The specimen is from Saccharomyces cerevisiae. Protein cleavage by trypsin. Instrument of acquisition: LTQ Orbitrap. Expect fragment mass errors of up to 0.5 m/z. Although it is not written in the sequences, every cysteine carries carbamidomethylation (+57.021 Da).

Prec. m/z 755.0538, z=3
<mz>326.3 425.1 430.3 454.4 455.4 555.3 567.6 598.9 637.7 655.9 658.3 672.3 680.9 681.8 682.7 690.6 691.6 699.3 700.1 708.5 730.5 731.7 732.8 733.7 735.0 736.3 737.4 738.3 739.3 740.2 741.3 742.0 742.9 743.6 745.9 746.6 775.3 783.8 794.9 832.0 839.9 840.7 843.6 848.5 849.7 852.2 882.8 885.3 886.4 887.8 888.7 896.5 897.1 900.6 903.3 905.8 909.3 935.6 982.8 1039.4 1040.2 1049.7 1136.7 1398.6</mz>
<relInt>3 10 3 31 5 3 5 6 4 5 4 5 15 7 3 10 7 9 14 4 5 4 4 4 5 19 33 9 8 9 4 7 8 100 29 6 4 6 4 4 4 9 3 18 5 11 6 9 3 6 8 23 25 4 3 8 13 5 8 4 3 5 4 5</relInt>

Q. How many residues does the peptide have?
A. 21 amino acid residues.

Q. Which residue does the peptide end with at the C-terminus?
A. Lysine (K).

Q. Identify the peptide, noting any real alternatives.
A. {"QGNFNNVESHSNSPALLPPLK": "99%"}

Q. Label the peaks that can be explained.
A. 454.4: y4 | 745.9: y14++ | 896.5: b17-H2O++ | 848.5: y8 | 680.9: y13++ | 909.3: y17++ | 852.2: y16++ | 425.1: y8++ | 699.3: b13-H2O++ | 885.3: b8-H2O | 982.8: y18++ | 1049.7: y10 | 849.7: y8 13C | 935.6: y9 | 455.4: y4 13C | 567.6: y5 | 637.7: y12++ | 708.5: b13++ | 794.9: y15++ | 1136.7: y11 | 658.3: b6-NH3 | 430.3: b4-NH3